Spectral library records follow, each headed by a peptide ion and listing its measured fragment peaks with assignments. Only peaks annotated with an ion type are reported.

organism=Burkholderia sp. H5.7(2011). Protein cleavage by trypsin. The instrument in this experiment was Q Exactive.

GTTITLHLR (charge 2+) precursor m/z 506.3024
74.061 22 imm. T
86.097 49 imm. L/I
110.072 11 imm. H
131.082 14 a2
141.065 5 b2-H2O
159.077 11 b2
175.119 23 y1
187.144 28 int TI-CO
215.139 9 int TI
242.114 38 b3-H2O
260.123 6 b3
288.203 9 y2
320.201 8 y5²⁺
376.742 8 y6²⁺
408.236 4 y3-NH3
418.261 13 y7-H2O²⁺
425.262 23 y3
427.267 6 y7²⁺
538.346 25 y4
639.394 100 y5
752.479 29 y6
853.527 21 y7
Probability: 0.99

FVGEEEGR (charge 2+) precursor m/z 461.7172
72.082 45 imm. V
120.081 100 imm. F
158.092 5 y1-NH3
175.119 36 y1
219.150 70 a2
232.141 11 y2
247.145 11 b2
361.182 5 y3
490.226 7 y4
676.291 46 y6
Probability: 0.99

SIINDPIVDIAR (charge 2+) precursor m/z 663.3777
173.129 65 a2
175.119 8 y1
183.113 3 b2-H2O
183.150 3 int PI-CO
200.140 2 int IN-CO
201.124 42 b2
211.144 3 int PI
228.135 9 int IN
230.078 4 int ND
246.156 4 y2
314.208 6 b3
343.161 15 int IND
359.240 13 y3
392.240 7 y7²⁺
425.240 3 int DPIV
474.268 10 y4
543.276 3 b5
573.336 12 y5
686.422 7 y6
766.449 2 y7-NH3
783.474 100 y7
898.501 20 y8
995.517 5 y9-NH3
1012.544 33 y9
1108.606 3 y10-NH3
1125.629 16 y10
Probability: 0.99